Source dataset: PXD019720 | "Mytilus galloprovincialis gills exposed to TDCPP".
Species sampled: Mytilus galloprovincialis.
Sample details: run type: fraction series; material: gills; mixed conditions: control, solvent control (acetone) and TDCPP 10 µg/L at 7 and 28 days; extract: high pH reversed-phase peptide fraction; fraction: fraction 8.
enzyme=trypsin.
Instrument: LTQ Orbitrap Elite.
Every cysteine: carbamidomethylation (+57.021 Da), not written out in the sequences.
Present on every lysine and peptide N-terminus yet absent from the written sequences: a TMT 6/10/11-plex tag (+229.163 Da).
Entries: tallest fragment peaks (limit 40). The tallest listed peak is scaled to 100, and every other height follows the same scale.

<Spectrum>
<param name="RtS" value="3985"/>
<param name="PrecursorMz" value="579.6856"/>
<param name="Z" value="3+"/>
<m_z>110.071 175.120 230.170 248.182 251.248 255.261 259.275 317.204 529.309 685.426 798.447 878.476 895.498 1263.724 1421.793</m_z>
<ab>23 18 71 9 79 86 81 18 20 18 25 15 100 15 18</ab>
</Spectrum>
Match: SPAKPPATPIGSR
Reliability: fairly confident
PTMs: only the fixed ones
Mass error: -0.0 ppm
Share of listed intensity explained: 45%
Backbone bonds with an ion: 5 of 12
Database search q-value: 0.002
Protein match: Outer dynein arm-docking complex subunit 4 (MGAL_10B020476, A0A8B6DRX3)
Residues: 580-592
Residues the ladder does not order: P2-K4, P6-T8, P9-S12
Matched peaks: 175.12 -> y1, 230.17 -> tag ion, 317.20 -> b1, 529.31 -> y5, 798.45 -> y8, 878.48 -> y9-NH3, 895.50 -> y9